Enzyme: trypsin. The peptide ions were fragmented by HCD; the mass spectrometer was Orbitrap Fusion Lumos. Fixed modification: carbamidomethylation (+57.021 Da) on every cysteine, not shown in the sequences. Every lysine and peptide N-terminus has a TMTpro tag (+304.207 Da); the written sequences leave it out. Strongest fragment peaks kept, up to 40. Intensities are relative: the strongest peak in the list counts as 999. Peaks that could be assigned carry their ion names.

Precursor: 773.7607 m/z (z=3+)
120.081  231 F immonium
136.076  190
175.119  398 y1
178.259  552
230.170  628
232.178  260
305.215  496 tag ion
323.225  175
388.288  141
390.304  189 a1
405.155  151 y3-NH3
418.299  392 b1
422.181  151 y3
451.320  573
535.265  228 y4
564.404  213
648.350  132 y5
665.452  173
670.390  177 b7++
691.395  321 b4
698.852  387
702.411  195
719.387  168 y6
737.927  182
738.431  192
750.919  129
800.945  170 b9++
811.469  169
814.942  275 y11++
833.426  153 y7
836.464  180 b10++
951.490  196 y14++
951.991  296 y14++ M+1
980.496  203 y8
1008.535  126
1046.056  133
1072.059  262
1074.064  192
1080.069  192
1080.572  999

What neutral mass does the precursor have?
Multiplying (m/z − 1.00728) by 3 gives a neutral mass of 2318.260 Da.

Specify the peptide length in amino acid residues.
Length: 15 residues.

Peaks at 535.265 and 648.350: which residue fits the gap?
With a residue mass of 113.084, leucine or isoleucine (L/I) matches the gap of 113.085.

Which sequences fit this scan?
LGTDESKFNAILCSR
Est. probability: 0.99